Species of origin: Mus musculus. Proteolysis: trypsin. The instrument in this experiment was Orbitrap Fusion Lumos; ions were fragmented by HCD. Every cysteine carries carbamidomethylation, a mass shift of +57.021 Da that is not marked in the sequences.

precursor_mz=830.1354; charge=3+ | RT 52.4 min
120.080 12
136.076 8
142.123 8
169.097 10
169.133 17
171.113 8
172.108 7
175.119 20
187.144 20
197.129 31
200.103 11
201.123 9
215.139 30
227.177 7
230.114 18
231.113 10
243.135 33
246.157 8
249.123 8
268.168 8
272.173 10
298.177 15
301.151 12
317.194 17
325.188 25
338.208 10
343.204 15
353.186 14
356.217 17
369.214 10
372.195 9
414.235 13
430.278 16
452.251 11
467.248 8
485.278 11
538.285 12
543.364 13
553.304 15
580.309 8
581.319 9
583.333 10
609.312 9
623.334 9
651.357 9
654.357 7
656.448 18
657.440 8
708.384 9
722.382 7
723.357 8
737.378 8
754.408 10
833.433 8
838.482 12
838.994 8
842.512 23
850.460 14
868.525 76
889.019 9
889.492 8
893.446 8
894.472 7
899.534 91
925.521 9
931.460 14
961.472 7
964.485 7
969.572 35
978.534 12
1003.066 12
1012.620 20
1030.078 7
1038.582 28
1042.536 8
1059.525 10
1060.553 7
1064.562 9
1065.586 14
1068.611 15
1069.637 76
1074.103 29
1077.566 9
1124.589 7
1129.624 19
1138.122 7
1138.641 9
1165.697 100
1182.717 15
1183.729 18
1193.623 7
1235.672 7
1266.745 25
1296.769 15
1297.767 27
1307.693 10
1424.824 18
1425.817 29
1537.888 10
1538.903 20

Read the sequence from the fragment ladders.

Precursor m/z 830.1354, charge 3+, neutral mass 2487.384 Da.

Series: y; read from: C-terminus; start: water plus a proton (19.018):
y1 175.119: +156.101 = R
y2 246.157: +71.038 = A
y3 317.194: +71.037 = A
y4 430.278: +113.084 = L/I
y5 543.364: +113.086 = L/I
y6 656.448: +113.084 = L/I
y? 842.512: +186.064 = possibly W, or A + D, or E + G (order not shown)
y? 899.534: +57.022 = G
y? 1012.620: +113.086 = L/I
y? 1069.637: +57.017 = G
y? 1182.717: +113.080 = L/I
y? 1296.769: +114.052 = N
y? 1424.824: +128.055 = Q
Last y ion to whole peptide (MH+): 1063.57 = a stretch that the mass alone does not identify

The b series is read from the N-terminus and starts from a proton (1.007):
b2 215.139: +214.132 = possibly L/I + T (order not shown)
b3 343.204: +128.065 = Q
b4 414.235: +71.031 = A
b5 485.278: +71.043 = A
b? 1064.562: +579.284 = a stretch that the mass alone does not identify

These singly charged ions give only part of the sequence: <gap 214.132>QAA<gap 579.284>QNLGLG<gap 186.064>LLLAAR. Any L could be I.

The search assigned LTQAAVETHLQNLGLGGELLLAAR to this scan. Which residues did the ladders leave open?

214.132 = LT (calculated 214.132)
579.284 = VETHL (calculated 579.302)
186.064 = GE (calculated 186.064)
The peptide's calculated mass is 2487.381 Da.

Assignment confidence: 99%
Annotated peaks:
175.119  y1
187.144  a2
197.129  b2-H2O
215.139  b2
246.157  y2
301.151  int TQA
317.194  y3
325.188  b3-H2O
338.208  int ELL-H2O
343.204  b3
356.217  int ELL
414.235  b4
430.278  y4
467.248  b9-H2O²⁺
485.278  b5
543.364  y5
656.448  y6
842.512  y8
899.534  y9
1012.620  y10
1030.078  b20²⁺
1064.562  b10
1069.637  y11
1165.697  y12-NH3
1182.717  y12
1183.729  y12 M+1
1296.769  y13
1424.824  y14
1425.817  y14 M+1